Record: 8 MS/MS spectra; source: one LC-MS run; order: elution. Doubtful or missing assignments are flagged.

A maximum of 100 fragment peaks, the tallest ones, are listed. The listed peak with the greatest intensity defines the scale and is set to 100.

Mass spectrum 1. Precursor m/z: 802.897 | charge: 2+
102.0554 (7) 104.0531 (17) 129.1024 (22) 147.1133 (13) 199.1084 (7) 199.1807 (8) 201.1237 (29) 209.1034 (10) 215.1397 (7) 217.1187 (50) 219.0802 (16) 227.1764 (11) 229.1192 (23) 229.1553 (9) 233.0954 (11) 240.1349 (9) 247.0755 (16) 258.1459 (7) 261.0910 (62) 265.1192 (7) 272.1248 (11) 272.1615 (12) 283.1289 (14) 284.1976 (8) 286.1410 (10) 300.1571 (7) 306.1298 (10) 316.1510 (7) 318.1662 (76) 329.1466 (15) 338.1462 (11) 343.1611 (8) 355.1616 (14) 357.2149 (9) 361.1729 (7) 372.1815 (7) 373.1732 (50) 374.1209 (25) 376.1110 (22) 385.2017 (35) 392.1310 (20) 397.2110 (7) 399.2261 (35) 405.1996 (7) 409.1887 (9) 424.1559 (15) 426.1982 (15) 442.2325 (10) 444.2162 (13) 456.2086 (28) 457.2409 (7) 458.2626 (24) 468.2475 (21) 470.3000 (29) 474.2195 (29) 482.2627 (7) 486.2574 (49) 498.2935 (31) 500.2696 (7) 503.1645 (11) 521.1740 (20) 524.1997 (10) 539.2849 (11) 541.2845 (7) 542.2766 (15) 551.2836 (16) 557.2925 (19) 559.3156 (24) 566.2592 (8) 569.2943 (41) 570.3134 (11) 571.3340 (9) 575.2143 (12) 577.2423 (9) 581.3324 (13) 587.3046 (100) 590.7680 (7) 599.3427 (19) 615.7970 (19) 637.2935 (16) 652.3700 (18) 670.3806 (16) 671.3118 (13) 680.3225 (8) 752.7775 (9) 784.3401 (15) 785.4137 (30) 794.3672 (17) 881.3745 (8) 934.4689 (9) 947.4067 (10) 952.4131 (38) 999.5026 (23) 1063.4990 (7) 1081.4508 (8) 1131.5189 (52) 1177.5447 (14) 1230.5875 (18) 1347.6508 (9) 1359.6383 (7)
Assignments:
147.1133 → y1+ +K
1063.4990 → y9+
1177.5447 → y10+ +N
1347.6508 → y12+ +AV
258.1459 → b2+ +KE
129.1024 → y1-H2O+
486.2574 → y4-H2O+
240.1349 → b2-H2O+
102.0554 → immonium E
104.0531 → immonium M
Hits:
1) KEAVNEGLEMDLEK (tentative, 55%)
2) anything else (tentative, 45%)
Measured neutral mass: 1603.779 Da

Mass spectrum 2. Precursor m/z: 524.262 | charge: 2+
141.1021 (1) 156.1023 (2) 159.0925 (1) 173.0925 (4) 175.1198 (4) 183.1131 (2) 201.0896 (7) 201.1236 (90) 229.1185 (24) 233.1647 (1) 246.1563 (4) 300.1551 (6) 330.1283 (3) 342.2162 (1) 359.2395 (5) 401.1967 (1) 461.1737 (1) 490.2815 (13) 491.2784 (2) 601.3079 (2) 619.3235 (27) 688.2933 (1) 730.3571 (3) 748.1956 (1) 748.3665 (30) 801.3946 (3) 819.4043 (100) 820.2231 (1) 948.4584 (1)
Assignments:
175.1198 → y1+ +R
246.1563 → y2+ +A
359.2395 → y3+ +L
490.2815 → y4+ +M
619.3235 → y5+ +E
748.3665 → y6+ +E
819.4043 → y7+ +A
229.1185 → b2+ +DI
300.1551 → b3+ +A
342.2162 → y3-NH3+
601.3079 → y5-H2O+
730.3571 → y6-H2O+
801.3946 → y7-H2O+
401.1967 → y7-H2O++
201.1236 → a2+
330.1283 → internal-AEE
461.1737 → internal-AEEM
Hits:
1) DIAEEMLAR (confident, 99%)
Chemical formula: C43H74N12O16S; Calculated mass: 1046.5066 Da; Explained intensity: 93%; Measured neutral mass: 1046.509 Da; Cleavage: one end was not made by the enzyme; Residues whose order the peaks leave open: D1-I2

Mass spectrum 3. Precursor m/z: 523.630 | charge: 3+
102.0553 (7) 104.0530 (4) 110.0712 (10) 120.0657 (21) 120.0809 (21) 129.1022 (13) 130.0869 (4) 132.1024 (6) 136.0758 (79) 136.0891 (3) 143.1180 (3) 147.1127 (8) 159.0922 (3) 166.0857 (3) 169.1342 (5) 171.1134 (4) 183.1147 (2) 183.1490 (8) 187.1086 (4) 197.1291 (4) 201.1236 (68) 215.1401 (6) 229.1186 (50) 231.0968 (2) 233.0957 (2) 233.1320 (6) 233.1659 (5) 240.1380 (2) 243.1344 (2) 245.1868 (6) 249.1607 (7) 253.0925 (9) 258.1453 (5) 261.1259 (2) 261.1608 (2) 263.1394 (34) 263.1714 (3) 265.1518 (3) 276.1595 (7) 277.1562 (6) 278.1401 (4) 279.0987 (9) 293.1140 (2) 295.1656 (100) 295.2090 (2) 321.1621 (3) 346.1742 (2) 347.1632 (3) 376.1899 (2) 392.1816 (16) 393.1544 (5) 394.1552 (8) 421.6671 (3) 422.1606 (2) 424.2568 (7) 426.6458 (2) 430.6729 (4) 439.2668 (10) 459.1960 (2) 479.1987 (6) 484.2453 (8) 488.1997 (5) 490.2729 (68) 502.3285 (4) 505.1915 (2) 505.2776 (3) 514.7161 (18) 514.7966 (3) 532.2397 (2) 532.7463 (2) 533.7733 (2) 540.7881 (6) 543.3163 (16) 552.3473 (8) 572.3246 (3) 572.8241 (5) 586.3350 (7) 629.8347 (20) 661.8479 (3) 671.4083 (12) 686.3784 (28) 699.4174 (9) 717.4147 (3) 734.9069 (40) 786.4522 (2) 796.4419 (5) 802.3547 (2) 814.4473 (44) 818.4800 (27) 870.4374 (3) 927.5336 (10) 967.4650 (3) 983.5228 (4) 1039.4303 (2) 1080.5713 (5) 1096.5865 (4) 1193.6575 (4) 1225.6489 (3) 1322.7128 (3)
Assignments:
147.1127 → y1+ +K
276.1595 → y2+ +E
502.3285 → y4+ +LI
572.3246 → y9++
629.8347 → y10++ +D
686.3784 → y11++ +L
734.9069 → y12++ +P
490.2729 → y12+++
197.1291 → b2+ +VP
533.7733 → b9++
129.1022 → y1-H2O+
130.0869 → y1-NH3+
258.1453 → y2-H2O+
169.1342 → a2+
102.0553 → immonium E
572.8241 → y9++ 13C
Hits:
1) VPLDQIREDLIEK isolated at M+1 (fairly confident, 90%)
Chemical formula: C69H118N18O23; Calculated mass: 1566.8617 Da; Explained intensity: 22%; Measured neutral mass: 1567.868 Da (M+1 peak); Residues whose order the peaks leave open: Q5-D9

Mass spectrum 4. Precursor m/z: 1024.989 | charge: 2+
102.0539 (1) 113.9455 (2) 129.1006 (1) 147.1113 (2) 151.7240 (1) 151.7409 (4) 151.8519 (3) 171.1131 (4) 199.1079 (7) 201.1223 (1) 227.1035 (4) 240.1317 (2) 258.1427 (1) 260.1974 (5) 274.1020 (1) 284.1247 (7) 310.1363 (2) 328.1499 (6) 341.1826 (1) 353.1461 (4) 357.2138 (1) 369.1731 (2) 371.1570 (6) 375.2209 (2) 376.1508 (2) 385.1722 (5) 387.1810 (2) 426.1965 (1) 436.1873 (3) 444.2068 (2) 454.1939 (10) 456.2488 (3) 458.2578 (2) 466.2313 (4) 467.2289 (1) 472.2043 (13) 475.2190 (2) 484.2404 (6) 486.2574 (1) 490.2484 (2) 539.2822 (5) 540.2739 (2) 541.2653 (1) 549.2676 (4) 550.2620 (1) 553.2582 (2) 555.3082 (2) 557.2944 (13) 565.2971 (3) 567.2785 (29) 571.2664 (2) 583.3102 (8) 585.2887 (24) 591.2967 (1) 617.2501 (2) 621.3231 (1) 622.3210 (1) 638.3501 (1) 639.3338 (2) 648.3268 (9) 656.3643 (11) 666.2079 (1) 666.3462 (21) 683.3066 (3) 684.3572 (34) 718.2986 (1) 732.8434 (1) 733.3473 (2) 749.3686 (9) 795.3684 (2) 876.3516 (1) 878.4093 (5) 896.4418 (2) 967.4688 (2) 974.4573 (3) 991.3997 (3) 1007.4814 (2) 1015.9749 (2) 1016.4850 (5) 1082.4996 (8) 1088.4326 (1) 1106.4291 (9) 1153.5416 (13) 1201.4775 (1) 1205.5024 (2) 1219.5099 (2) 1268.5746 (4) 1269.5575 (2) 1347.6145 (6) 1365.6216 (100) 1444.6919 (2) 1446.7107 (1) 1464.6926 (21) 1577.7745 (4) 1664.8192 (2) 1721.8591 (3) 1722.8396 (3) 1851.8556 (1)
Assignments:
147.1113 → y1+ +K
260.1974 → y2+ +L
375.2209 → y3+ +D
490.2484 → y4+ +D
591.2967 → y5+ +T
648.3268 → y6+ +G
749.3686 → y7+ +T
878.4093 → y8+ +E
1082.4996 → y10+ +GF
1153.5416 → y11+ +A
1268.5746 → y12+ +D
1365.6216 → y13+ +P
683.3066 → y13++
1464.6926 → y14+ +V
732.8434 → y14++
1577.7745 → y15+ +I
1664.8192 → y16+ +S
974.4573 → y19++ +PEG
199.1079 → b2+ +TP
328.1499 → b3+ +E
385.1722 → b4+ +G
472.2043 → b5+ +S
585.2887 → b6+ +I
684.3572 → b7+ +V
896.4418 → b9+ +PD
967.4688 → b10+ +A
129.1006 → y1-H2O+
357.2138 → y3-H2O+
1007.4814 → y9-H2O+
1347.6145 → y13-H2O+
310.1363 → b3-H2O+
454.1939 → b5-H2O+
567.2785 → b6-H2O+
666.3462 → b7-H2O+
171.1131 → a2+
444.2068 → a5+
557.2944 → a6+
656.3643 → a7+
1015.9749 → p-H2O++
1016.4850 → p-NH3++
201.1223 → internal-SI
227.1035 → internal-PE
258.1427 → internal-GSI
274.1020 → internal-EGS
284.1247 → internal-PEG
371.1570 → internal-PEGS
484.2404 → internal-PEGSI
583.3102 → internal-PEGSIV
102.0539 → immonium E
733.3473 → y14++ 13C
Hits:
1) TPEGSIVPDAGFETGTDDLK (confident, 99%)
Chemical formula: C88H137N21O35; Calculated mass: 2047.9586 Da; Explained intensity: 81%; Measured neutral mass: 2047.963 Da; Cleavage: one end was not made by the enzyme; Residues whose order the peaks leave open: G11-F12

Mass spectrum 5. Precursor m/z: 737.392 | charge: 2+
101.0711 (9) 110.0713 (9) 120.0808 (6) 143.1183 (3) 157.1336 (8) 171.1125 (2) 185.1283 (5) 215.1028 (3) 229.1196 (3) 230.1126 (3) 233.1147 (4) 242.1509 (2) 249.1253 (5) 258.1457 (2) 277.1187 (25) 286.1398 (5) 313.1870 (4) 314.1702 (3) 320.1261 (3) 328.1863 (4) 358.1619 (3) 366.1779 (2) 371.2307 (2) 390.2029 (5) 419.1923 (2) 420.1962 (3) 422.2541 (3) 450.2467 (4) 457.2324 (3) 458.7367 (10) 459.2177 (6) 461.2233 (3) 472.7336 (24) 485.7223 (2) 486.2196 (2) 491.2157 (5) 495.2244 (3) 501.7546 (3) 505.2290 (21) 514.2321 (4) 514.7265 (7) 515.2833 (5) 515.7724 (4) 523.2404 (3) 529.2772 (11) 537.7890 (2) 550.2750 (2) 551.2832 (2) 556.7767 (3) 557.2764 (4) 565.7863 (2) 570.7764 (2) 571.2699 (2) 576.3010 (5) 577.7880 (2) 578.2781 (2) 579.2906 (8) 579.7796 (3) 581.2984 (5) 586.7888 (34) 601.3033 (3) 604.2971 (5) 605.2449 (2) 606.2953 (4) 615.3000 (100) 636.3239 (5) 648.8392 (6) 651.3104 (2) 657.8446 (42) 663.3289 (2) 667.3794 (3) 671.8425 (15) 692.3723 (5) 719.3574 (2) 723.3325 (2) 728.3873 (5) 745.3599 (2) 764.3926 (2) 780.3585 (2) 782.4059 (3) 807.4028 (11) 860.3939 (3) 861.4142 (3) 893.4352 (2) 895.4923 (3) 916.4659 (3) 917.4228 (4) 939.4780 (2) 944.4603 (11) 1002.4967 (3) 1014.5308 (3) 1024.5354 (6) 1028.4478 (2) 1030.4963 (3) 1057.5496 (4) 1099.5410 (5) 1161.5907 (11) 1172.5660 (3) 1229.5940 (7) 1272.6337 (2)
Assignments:
667.3794 → y6+
782.4059 → y7+ +D
895.4923 → y8+ +I
1024.5354 → y9+ +E
1161.5907 → y10+ +H
581.2984 → y10++
185.1283 → b2+ +AL
313.1870 → b3+ +Q
450.2467 → b4+ +H
579.2906 → b5+ +E
692.3723 → b6+ +I
807.4028 → b7+ +D
944.4603 → b8+ +H
472.7336 → b8++
1057.5496 → b9+ +L
529.2772 → b9++
1172.5660 → b10+ +D
586.7888 → b10++
1229.5940 → b11+ +G
615.3000 → b11++
671.8425 → b12++ +I
764.3926 → y7-H2O+
1272.6337 → y11-NH3+
636.3239 → y11-H2O++
577.7880 → b10-H2O++
578.2781 → b10-NH3++
606.2953 → b11-H2O++
663.3289 → b12-NH3++
157.1336 → a2+
422.2541 → a4+
916.4659 → a8+
728.3873 → p-H2O++
143.1183 → internal-GI-CO
171.1125 → internal-GI
229.1196 → internal-ID
242.1509 → internal-LQ
286.1398 → internal-LDG
358.1619 → internal-EID
366.1779 → internal-IDH
495.2244 → internal-HEID
101.0711 → immonium Q
110.0713 → immonium H
Hits:
1) ALQHEIDHLDGIL (confident, 99%)
Chemical formula: C65H104N18O21; Calculated mass: 1472.7623 Da; Explained intensity: 57%; Measured neutral mass: 1472.769 Da; Cleavage: one end was not made by the enzyme; Residues whose order the peaks leave open: A1-L2

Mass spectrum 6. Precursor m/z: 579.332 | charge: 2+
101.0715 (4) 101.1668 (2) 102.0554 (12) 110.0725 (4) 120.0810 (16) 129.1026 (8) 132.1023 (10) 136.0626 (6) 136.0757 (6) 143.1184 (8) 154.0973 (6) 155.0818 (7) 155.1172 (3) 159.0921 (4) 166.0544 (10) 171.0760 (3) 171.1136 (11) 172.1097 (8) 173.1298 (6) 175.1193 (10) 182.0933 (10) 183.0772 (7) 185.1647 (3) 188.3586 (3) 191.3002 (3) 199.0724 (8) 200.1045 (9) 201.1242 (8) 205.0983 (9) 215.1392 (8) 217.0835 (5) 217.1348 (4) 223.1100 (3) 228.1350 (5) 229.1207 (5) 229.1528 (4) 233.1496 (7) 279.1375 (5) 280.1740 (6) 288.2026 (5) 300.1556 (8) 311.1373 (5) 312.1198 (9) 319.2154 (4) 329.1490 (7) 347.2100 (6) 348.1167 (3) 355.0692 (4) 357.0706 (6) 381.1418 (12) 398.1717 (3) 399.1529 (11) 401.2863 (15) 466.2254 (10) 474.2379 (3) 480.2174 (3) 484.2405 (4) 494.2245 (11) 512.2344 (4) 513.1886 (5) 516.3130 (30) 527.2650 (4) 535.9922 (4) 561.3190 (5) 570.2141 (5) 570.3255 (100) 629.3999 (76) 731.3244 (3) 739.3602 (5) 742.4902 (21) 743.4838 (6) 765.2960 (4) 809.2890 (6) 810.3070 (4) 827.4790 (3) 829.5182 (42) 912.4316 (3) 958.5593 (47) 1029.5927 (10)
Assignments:
175.1193 → y1+ +R
288.2026 → y2+ +I
401.2863 → y3+ +I
516.3130 → y4+ +D
629.3999 → y5+ +L
742.4902 → y6+ +I
829.5182 → y7+ +S
958.5593 → y8+ +E
1029.5927 → y9+ +A
200.1045 → b2+ +QA
329.1490 → b3+ +E
182.0933 → b2-H2O+
183.0772 → b2-NH3+
311.1373 → b3-H2O+
312.1198 → b3-NH3+
398.1717 → b4-H2O+
399.1529 → b4-NH3+
512.2344 → b5-NH3+
739.3602 → b7-H2O+
101.0715 → a1+
172.1097 → a2+
570.3255 → p-H2O++
173.1298 → internal-SI-CO
199.0724 → internal-ES-H2O
201.1242 → internal-SI
217.0835 → internal-ES
229.1207 → internal-LD
102.0554 → immonium E
Hits:
1) QAESILDIIR (confident, 99%)
Chemical formula: C50H88N14O17; Calculated mass: 1156.6452 Da; Explained intensity: 63%; Measured neutral mass: 1156.649 Da; Cleavage: one end was not made by the enzyme; Residues whose order the peaks leave open: none

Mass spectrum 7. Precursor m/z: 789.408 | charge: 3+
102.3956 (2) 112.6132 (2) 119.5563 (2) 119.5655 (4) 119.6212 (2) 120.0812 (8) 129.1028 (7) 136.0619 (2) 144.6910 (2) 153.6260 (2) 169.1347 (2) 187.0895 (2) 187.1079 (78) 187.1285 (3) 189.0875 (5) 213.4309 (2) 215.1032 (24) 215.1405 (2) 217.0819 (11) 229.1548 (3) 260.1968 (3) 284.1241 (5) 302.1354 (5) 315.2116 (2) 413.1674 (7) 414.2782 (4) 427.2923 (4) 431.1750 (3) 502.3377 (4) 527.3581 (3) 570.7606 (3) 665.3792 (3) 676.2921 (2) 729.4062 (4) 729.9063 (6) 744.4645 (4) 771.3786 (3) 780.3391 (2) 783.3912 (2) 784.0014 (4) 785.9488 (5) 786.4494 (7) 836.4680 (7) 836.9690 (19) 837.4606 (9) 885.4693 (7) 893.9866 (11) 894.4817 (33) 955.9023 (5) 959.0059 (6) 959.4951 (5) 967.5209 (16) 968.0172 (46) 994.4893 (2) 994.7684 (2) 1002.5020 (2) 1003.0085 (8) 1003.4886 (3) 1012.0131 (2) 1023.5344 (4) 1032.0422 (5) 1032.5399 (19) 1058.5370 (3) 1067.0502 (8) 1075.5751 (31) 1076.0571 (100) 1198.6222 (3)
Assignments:
260.1968 → y2+ +LK
502.3377 → y4+ +NK
744.4645 → y6+ +LE
729.4062 → y12++
785.9488 → y13++ +L
836.4680 → y14++ +T
893.9866 → y15++ +D
967.5209 → y16++ +F
1032.0422 → y17++ +E
215.1032 → b2+ +DV
302.1354 → b3+ +S
431.1750 → b4+ +E
129.1028 → y1-H2O+
885.4693 → y15-NH3++
959.0059 → y16-NH3++
1023.5344 → y17-NH3++
1067.0502 → y18-NH3++
284.1241 → b3-H2O+
413.1674 → b4-H2O+
187.1079 → a2+
120.0812 → immonium F
729.9063 → y12++ 13C
786.4494 → y13++ 13C
836.9690 → y14++ 13C
894.4817 → y15++ 13C
968.0172 → y16++ 13C
1032.5399 → y17++ 13C
Hits:
1) DVSEFDTLEELRADLENKLK isolated at M+2 (confident, 99%)
Chemical formula: C102H166N26O38; Calculated mass: 2363.1856 Da; Explained intensity: 58%; Measured neutral mass: 2365.202 Da (M+2 peak); Residues whose order the peaks leave open: D1-V2, E9-D14, L15-E16, N17-K18, L19-K20

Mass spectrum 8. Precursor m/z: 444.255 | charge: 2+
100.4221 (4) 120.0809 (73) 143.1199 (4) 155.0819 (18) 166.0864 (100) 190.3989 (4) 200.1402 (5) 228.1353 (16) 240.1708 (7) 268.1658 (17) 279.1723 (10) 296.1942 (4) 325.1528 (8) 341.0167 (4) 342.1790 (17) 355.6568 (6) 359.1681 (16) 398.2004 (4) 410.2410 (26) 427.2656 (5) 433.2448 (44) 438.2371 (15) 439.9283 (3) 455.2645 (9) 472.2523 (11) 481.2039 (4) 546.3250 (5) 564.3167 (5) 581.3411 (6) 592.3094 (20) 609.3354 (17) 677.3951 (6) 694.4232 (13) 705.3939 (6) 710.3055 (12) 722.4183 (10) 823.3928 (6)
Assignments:
166.0864 → y1+ +F
279.1723 → y2+ +L
433.2448 → y4+ +PG
546.3250 → y5+ +L
228.1353 → b3+ +GGL
342.1790 → b4+ +N
455.2645 → b5+ +L
609.3354 → b7+ +PG
722.4183 → b8+ +L
325.1528 → b4-NH3+
438.2371 → b5-NH3+
592.3094 → b7-NH3+
705.3939 → b8-NH3+
200.1402 → a3+
427.2656 → a5+
581.3411 → a7+
694.4232 → a8+
155.0819 → internal-PG
268.1658 → internal-LPG
120.0809 → immonium F
Hits:
1) GGLNLPGLF (tentative, 50%)
2) GGLNIPGLF (tentative, 50%)
Measured neutral mass: 886.495 Da

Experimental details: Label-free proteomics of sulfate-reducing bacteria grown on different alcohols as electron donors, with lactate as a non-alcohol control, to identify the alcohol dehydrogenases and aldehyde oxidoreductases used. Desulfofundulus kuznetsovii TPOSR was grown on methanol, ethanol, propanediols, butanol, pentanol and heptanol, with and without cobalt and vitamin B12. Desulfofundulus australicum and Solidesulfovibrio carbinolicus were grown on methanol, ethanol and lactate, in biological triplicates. Sample conditions: organism: Desulfofundulus kuznetsovii; strain: TPOSR; material: cells; genotype: wild type; treatment: electron donor: lactate (control); dose: 20 mM; time: mid-exponential phase; setting: 55 °C. Enzyme used for proteolysis: trypsin. Mass spectrometer: Orbitrap Exploris 480. Fragmentation method: HCD.